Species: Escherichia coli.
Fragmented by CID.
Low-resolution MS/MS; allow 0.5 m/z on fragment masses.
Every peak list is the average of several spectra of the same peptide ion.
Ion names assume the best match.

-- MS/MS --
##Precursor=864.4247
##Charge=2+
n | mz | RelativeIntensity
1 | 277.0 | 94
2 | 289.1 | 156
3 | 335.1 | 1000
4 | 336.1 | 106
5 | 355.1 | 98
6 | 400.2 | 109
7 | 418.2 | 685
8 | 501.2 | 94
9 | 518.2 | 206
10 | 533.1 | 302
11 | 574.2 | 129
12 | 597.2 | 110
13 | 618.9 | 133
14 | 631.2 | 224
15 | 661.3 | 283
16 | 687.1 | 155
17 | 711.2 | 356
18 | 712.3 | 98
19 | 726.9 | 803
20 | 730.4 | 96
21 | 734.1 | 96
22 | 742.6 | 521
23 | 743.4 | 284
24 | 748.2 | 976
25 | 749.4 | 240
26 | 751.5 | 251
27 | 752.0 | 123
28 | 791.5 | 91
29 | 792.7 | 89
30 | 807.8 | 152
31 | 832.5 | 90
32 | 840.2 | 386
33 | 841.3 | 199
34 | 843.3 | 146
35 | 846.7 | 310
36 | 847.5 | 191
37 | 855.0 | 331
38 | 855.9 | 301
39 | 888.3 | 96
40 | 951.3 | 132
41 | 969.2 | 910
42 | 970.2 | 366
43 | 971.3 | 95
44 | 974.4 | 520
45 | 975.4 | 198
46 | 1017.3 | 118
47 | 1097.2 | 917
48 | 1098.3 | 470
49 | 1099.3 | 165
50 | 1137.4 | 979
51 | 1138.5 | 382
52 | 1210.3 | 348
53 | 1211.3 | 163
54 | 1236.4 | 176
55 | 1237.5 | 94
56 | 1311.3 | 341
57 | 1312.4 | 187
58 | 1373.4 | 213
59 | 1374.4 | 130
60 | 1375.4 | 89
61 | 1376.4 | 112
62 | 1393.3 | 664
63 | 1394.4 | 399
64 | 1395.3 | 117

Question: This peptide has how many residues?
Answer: It contains 13 residues.

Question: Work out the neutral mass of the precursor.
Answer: Using (m/z − 1.00728) × 2, the mass is 1726.835 Da.

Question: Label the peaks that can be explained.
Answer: 335.1 = y2, 355.1 = b3, 501.2 = b4-NH3, 518.2 = b4, 597.2 = y4, 631.2 = b5, 687.1 = y10 2+, 711.2 = y5, 712.3 = y5 isotope, 751.5 = y11 2+, 807.8 = y12 2+, 840.2 = y6, 841.3 = y6 isotope, 855.0 = precursor-H2O 2+, 888.3 = b7, 951.3 = y7-H2O, 969.2 = y7, 970.2 = y7 isotope, 1017.3 = b8, 1097.2 = y8, 1098.3 = y8 isotope, 1210.3 = y9, 1211.3 = y9 isotope, 1373.4 = y10, 1374.4 = y10 isotope, 1376.4 = b11-NH3, 1393.3 = b11, 1394.4 = b11 isotope

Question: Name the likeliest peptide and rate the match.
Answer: LLQYIKEENFDC(+57.02)R - 99%

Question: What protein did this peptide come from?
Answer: ATP-dependent RNA helicase SrmB (srmB, P21507), residues 137 to 149.